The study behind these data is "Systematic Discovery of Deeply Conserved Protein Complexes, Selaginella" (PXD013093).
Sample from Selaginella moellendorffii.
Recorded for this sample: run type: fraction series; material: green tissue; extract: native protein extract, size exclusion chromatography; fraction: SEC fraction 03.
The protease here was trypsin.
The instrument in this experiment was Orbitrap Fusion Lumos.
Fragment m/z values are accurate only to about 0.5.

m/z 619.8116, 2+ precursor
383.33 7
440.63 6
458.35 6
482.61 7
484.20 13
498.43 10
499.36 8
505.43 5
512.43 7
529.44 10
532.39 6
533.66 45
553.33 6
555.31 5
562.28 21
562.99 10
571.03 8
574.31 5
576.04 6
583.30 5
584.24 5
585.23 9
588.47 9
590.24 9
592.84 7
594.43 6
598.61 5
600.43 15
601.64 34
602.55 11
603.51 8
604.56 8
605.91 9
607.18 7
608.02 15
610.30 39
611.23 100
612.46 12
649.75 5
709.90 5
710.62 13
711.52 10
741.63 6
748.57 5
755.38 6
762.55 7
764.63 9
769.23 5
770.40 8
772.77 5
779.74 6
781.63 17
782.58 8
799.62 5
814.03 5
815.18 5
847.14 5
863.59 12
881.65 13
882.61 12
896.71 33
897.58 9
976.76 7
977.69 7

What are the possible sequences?
DGGIDAVIDHAR (99%)

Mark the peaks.
383.33 y3, 458.35 b5, 498.43 y4, 505.43 y9^2, 529.44 b6, 594.43 y5-NH3, 600.43 a7, 611.23 precursor-H2O^2, 710.62 y6, 741.63 b8, 764.63 y7-NH3, 781.63 y7, 782.58 y7 isotope, 896.71 y8, 897.58 y8 isotope

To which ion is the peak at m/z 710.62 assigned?
m/z 710.62 = y6; the last 6 residues (VIDHAR), charge 1+.

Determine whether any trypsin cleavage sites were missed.
It has none.

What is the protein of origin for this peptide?
PCI domain-containing protein (SELMODRAFT_231540, D8RHS0), residues 393 to 404.